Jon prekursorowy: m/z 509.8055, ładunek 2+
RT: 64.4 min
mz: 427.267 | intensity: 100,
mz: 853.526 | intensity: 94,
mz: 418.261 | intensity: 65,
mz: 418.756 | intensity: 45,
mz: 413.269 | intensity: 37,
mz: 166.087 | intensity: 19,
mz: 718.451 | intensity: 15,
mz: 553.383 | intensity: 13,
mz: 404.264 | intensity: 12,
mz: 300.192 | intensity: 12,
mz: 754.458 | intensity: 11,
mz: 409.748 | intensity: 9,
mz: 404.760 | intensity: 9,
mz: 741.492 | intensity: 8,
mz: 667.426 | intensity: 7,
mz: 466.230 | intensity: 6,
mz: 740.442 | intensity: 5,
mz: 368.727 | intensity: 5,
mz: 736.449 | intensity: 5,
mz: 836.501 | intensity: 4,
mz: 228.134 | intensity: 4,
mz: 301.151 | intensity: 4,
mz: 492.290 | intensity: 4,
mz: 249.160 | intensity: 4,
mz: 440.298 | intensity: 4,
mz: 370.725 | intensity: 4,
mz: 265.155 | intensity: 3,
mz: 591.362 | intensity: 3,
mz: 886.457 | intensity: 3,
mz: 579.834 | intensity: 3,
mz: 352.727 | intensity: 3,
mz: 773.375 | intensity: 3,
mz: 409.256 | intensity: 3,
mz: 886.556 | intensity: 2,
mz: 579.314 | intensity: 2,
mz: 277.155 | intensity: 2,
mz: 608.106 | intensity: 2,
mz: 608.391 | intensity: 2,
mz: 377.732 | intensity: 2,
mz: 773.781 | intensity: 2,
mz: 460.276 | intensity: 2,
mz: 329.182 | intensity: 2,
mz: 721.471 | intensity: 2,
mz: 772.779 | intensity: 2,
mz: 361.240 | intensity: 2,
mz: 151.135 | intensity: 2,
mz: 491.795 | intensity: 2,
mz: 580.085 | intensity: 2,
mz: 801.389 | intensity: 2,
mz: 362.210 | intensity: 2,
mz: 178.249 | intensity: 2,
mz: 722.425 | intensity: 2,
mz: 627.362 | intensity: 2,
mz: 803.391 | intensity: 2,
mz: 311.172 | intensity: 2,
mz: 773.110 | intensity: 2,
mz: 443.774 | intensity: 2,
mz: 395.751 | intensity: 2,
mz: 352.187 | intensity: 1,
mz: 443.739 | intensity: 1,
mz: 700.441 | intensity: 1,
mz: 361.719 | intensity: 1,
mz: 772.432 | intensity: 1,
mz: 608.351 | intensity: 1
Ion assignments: 166.087: y1 +F, 265.155: y2 +V, 352.187: y3 +S, 466.230: y4 +N, 579.314: y5 +I, 440.298: b4, 553.383: b5 +I, 667.426: b6 +N, 754.458: b7 +S, 377.732: b7 2+, 853.526: b8 +V, 427.267: b8 2+, 736.449: b7-H2O, 368.727: b7-H2O 2+, 836.501: b8-NH3, 418.261: b8-H2O 2+, 418.756: b8-NH3 2+, 228.134: internal IN, 301.151: internal NSV
Assignment: GRLLINSVF - 99%
PTMs: none; Molecular formula: C47H79N13O12; Calculated mass: 1017.5971 Da; Mass error: -0.7 ppm; Matched intensity: 68%; Backbone bonds with an ion: 5 of 8; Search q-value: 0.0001

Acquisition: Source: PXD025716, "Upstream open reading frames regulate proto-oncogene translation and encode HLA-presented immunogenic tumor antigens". The sample derives from Homo sapiens. Recorded for this sample: material: CD34-enriched hematopoietic progenitor cells from mobilized blood; clinical group: benign (no hematological malignancy); extract: HLA class I peptides (W6/32 immunoaffinity); method: nano-LC-MS/MS, Orbitrap Fusion Lumos, CID, positive. Take into account that no protease digestion was applied to these peptides. Fragmented by CID.